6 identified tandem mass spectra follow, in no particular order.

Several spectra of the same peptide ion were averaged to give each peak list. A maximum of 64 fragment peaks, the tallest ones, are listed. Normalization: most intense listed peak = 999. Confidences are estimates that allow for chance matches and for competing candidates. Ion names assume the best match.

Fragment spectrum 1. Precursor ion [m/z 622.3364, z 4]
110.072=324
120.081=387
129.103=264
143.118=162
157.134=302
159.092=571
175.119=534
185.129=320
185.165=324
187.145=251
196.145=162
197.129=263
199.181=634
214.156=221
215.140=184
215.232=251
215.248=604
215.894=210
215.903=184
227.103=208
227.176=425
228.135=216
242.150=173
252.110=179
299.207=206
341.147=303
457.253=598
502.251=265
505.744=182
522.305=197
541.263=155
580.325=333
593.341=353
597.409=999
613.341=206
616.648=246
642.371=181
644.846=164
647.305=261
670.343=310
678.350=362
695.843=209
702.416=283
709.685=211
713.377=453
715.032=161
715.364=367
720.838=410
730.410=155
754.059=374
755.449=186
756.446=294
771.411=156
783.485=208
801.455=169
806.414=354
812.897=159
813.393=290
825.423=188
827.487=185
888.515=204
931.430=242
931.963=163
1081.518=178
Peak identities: 175.119 is y1 +R; 580.325 is y10²⁺; 644.846 is y11²⁺ +E; 713.377 is y12²⁺ +H; 806.414 is y13²⁺ +W; 931.963 is y15²⁺ +NH; 678.350 is y17³⁺ +AV; 754.059 is y19³⁺ +VQ; 227.176 is b2 +LL; 771.411 is b20³⁺; 199.181 is a2; 110.072 is imm(H); 120.081 is imm(F); 159.092 is imm(W)
Proposed sequence: LLVQAVNHWHEPTAALMRPFR - 90%
Formula: C114H176N34O27S | Monoisotopic mass: 2485.3165 Da | Taxon: Escherichia coli

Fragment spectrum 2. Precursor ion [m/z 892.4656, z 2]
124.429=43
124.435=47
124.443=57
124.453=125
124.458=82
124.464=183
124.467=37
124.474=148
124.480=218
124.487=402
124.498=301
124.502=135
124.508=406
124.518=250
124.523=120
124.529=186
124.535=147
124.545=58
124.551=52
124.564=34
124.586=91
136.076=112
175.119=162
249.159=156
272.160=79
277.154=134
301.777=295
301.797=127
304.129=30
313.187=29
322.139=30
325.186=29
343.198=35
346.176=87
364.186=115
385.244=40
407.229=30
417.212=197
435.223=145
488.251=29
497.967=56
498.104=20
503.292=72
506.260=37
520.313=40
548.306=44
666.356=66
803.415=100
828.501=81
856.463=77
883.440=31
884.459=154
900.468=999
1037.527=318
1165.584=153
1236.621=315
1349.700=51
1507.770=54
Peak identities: 175.119 is y1 +R; 503.292 is y4 +NTI; 666.356 is y5 +Y; 803.415 is y6 +H; 900.468 is y7 +P; 1037.527 is y8 +H; 1165.584 is y9 +Q; 1236.621 is y10 +A; 1349.700 is y11 +I; 1507.770 is y13 +SA; 277.154 is b2 +LY; 364.186 is b3 +S; 435.223 is b4 +A; 548.306 is b5 +I; 884.459 is b8 +AQH; 346.176 is b3-H2O; 417.212 is b4-H2O; 249.159 is a2; 407.229 is a4; 520.313 is a5; 856.463 is a8; 272.160 is internal-SAI; 304.129 is internal-YSA-H2O; 313.187 is internal-IAQ; 322.139 is internal-YSA; 343.198 is internal-SAIA; 136.076 is imm(Y)
Proposed sequence: LYSAIAQHPHYNTIR - 99%
Formula: C81H122N24O22 | Monoisotopic mass: 1782.9166 Da | Taxon: Escherichia coli

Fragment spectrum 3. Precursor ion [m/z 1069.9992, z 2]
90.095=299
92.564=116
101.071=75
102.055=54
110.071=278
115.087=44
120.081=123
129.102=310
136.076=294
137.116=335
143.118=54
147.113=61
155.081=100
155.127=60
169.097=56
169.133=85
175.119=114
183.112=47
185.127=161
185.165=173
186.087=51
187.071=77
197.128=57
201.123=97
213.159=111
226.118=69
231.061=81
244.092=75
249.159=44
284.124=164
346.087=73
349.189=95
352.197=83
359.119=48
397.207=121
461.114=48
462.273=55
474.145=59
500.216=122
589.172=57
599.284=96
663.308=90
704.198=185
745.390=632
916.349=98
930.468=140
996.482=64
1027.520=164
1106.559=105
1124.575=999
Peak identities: 147.113 is y1 +K; 349.189 is y3 +CV; 462.273 is y4 +L; 745.390 is y7 +PGE; 930.468 is y9 +GQ; 1027.520 is y10 +P; 1124.575 is y11 +P; 213.159 is b2 +LV; 916.349 is b8; 129.102 is y1-H2O; 1106.559 is y11-H2O; 185.165 is a2; 284.124 is internal-PGE; 346.087 is internal-DDD; 359.119 is internal-DNE; 397.207 is internal-PGEL; 461.114 is internal-DDDD; 474.145 is internal-DDNE; 500.216 is internal-PGELC; 599.284 is internal-PGELCV; 101.071 is imm(Q); 102.055 is imm(E)
Proposed sequence: LVDDDDNEVPPGQPGELCVK - 90%
Formula: C90H143N23O35S | Monoisotopic mass: 2137.9838 Da | Taxon: Escherichia coli

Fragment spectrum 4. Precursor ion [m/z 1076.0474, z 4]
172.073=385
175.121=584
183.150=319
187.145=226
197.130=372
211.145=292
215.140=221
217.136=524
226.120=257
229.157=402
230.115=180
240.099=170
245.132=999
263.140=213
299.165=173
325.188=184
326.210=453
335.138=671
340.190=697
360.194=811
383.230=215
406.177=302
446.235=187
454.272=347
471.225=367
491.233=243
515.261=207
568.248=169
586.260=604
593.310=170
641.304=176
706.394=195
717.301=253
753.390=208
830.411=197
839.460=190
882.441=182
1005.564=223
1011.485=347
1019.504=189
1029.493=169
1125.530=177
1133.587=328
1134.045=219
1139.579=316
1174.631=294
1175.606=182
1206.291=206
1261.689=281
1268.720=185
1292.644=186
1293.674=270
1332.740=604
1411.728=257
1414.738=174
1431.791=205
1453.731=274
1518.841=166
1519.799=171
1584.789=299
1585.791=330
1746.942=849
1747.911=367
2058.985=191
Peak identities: 175.121 is y1 +R; 753.390 is y7; 882.441 is y8 +E; 1011.485 is y9 +E; 1139.579 is y10 +K; 1453.731 is y13 +SNL; 1584.789 is y14 +M; 1029.493 is y18²⁺; 1292.644 is y24²⁺; 1206.291 is y33³⁺; 215.140 is b2 +LT; 1133.587 is y20-H2O²⁺; 1134.045 is y20-NH3²⁺; 197.130 is b2-H2O; 325.188 is b3-H2O; 187.145 is a2; 471.225 is internal-QQDV; 1585.791 is y14 iso1
Proposed sequence: LTQQDVTDLIAYLN[+0.9840]KGGSVLIMENVMSNLKEESASSFVR - 85%
Formula: C186H306N48O64S2 | Monoisotopic mass: 4300.1607 Da

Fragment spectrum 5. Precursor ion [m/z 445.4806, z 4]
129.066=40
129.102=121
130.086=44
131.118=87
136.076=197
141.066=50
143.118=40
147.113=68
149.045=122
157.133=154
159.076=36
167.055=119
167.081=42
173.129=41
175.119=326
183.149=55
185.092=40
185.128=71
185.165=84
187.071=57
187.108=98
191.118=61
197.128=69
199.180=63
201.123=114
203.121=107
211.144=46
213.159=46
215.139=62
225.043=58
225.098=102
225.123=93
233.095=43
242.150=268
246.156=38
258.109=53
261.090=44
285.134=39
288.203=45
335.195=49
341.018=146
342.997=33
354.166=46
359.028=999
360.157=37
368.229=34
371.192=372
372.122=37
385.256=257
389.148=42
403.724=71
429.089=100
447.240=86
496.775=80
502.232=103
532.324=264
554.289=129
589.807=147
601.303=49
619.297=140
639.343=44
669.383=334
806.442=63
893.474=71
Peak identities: 175.119 is y1 +R; 288.203 is y2 +L; 385.256 is y3 +P; 532.324 is y4 +F; 669.383 is y5 +H; 335.195 is y5²⁺; 806.442 is y6 +H; 403.724 is y6²⁺; 893.474 is y7 +S; 447.240 is y7²⁺; 496.775 is y8²⁺ +V; 554.289 is y9²⁺ +D; 589.807 is y10²⁺ +A; 639.343 is y11²⁺ +V; 242.150 is b2 +LQ; 371.192 is b3 +E; 502.232 is b4 +M; 601.303 is b5 +V; 368.229 is y3-NH3; 225.123 is b2-NH3; 354.166 is b3-NH3; 159.076 is internal-AD-CO; 183.149 is internal-PL-CO; 187.071 is internal-AD; 187.108 is internal-VS; 211.144 is internal-PL; 225.098 is internal-SH; 233.095 is internal-EM-CO; 258.109 is internal-QE; 261.090 is internal-EM; 285.134 is internal-HF; 360.157 is internal-EMV; 389.148 is internal-QEM
Proposed sequence: LQEMVADVSHHFPLR - 99%
Formula: C79H123N23O22S | Monoisotopic mass: 1777.8934 Da | Taxon: Escherichia coli

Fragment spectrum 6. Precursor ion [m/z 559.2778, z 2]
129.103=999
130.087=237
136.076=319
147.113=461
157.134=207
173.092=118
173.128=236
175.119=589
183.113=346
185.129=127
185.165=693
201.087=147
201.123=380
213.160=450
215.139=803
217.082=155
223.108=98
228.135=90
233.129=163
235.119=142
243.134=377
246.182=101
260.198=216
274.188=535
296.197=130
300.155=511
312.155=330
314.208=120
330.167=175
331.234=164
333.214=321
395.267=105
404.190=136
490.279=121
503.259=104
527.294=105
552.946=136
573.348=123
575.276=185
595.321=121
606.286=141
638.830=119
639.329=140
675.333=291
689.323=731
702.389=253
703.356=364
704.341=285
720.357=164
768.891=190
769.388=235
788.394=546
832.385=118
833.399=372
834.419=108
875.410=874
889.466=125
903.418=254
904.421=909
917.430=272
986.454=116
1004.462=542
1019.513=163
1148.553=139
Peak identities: 175.119 is y1 +R; 404.190 is y3 +NN[+0.9840]; 503.259 is y4 +V; 689.323 is y6 +EG; 788.394 is y7 +V; 917.430 is y8 +E; 1004.462 is y9 +S; 201.123 is b2 +LS; 330.167 is b3 +E; 986.454 is y9-H2O; 183.113 is b2-H2O; 312.155 is b3-H2O; 173.128 is a2
Proposed sequence: LSEVEGVNN[+0.9840]R - 90% or LSEVEGVN[+0.9840]NR - 5%
Formula: C45H76N14O19 | Monoisotopic mass: 1116.5411 Da | Taxon: Escherichia coli

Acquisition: The sample originates from Escherichia coli. Fragmentation mode: HCD.